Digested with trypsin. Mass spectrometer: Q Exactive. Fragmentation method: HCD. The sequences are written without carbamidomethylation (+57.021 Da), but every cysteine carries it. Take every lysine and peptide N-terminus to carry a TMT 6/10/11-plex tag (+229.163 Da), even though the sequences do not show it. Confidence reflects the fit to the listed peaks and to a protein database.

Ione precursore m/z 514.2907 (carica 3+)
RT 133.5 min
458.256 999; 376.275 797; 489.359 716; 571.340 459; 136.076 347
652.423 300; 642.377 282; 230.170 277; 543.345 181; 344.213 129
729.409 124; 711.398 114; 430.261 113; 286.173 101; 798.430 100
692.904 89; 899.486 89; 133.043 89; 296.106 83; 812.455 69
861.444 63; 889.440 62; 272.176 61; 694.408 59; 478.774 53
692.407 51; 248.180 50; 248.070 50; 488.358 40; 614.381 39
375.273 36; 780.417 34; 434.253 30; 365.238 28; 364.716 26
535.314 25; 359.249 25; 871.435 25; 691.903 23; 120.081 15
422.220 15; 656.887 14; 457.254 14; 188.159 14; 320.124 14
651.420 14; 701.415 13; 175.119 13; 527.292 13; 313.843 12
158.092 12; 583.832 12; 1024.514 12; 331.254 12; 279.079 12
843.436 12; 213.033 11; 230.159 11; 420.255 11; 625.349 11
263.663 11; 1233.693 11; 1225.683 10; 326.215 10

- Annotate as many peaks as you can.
  376.275 y1, 489.359 y2, 652.423 y3, 812.455 y4, 899.486 y5, 344.213 b1, 458.256 b2, 571.340 b3, 642.377 b4, 729.409 b5, 889.440 b6, 359.249 y1-NH3, 625.349 b4-NH3, 711.398 b5-H2O, 871.435 b6-H2O, 430.261 a2, 543.345 a3, 614.381 a4, 701.415 a5, 861.444 a6, 248.070 int SC, 133.043 imm. C(cam), 136.076 imm. Y, 230.170 tag ion

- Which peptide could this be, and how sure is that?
  NNLASCYLK
Confidence: near certain